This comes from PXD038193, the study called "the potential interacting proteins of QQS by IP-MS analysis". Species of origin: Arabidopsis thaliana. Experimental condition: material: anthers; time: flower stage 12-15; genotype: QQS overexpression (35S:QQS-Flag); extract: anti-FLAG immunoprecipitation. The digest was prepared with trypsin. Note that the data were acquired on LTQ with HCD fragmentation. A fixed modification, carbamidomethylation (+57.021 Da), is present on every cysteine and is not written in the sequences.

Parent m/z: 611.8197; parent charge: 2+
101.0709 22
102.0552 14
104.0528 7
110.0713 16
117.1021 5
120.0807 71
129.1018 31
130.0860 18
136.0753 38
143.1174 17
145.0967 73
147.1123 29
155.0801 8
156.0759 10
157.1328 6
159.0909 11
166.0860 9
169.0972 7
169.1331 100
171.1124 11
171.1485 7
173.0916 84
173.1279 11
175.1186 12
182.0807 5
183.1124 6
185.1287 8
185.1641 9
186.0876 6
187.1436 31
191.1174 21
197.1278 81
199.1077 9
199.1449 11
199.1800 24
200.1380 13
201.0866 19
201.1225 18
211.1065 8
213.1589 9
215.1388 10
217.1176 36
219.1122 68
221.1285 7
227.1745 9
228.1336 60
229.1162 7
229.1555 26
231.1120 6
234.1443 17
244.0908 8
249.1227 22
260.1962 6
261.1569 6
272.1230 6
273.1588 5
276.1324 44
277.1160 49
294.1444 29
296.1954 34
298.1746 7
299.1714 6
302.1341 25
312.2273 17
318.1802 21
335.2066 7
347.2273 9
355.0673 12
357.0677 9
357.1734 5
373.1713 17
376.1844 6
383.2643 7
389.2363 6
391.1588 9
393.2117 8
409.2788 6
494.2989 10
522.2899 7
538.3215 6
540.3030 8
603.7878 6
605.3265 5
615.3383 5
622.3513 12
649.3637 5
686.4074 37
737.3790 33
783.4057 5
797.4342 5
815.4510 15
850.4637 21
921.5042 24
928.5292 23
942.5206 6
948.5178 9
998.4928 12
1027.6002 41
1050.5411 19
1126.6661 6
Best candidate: TAEAIDQFLSK
Probability correct: 99%
Molecular formula: C54H87N13O19 | Calculated mass: 1221.6241 Da | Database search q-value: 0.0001 | Neutral mass: 1221.625 Da
Assignments: immonium Q at 101.07; immonium E at 102.06; immonium F at 120.08; y1-H2O at 129.10; y1-NH3 at 130.09; a2 at 145.10; y1 at 147.11; b2-H2O at 155.08; b2 at 173.09; y2-NH3 at 217.12; y2 at 234.14; internal-AEA at 272.12; b3 at 302.13; y3 at 347.23; internal-IDQ at 357.17; b4 at 373.17; internal-DQF at 391.16; y4 at 494.30; y5-NH3 at 605.33; y5 at 622.35; y6 at 737.38; y7 at 850.46; y8 at 921.50; y9 at 1050.54